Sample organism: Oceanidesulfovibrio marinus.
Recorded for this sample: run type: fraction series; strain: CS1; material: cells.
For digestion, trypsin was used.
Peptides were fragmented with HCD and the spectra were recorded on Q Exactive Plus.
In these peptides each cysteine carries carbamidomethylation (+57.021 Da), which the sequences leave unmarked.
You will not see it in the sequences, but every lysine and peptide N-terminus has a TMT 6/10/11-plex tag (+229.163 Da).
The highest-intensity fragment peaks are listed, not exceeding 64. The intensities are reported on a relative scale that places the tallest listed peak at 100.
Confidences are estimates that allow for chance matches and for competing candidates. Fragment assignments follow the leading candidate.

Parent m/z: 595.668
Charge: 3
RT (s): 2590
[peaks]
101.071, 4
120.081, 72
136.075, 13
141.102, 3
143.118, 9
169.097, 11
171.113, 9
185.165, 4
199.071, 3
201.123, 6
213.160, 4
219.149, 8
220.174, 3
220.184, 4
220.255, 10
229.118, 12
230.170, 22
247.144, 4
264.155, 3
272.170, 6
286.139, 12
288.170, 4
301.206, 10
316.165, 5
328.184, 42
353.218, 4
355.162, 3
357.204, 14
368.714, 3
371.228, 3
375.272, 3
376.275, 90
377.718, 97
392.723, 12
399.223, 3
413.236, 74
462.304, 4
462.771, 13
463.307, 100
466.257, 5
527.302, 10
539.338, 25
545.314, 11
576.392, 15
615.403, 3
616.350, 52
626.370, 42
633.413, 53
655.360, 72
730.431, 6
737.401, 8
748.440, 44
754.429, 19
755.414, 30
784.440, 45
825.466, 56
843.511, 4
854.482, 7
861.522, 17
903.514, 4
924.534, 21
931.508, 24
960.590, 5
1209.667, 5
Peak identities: 120.081 [imm(F)]; 136.075 [imm(Y)]; 230.170 [cleaved tag]; 316.165 [internal PAF]; 353.218 [internal LAPA]; 376.275 [y1]; 527.302 [b3-H2O]; 539.338 [y2]; 545.314 [b3]; 616.350 [b4]; 626.370 [y3]; 737.401 [y4-H2O]; 755.414 [y4]; 784.440 [b6]; 854.482 [y5]; 903.514 [a7]; 931.508 [b7]
Putative peptide: DSLAPAFVESYK - 99%
Mods: only the fixed ones
Molecular formula: C77[13C]8H131N15[15N]2O24
Bonds covered: 8 of 11
Source protein: Uncharacterized protein (DQK91_20850, A0A6P1ZBG6)
Location: 31-42
Species: Oceanidesulfovibrio marinus
Precursor neutral mass: 1783.982 Da
Residues the ladder does not order: D1-L3, P5-A6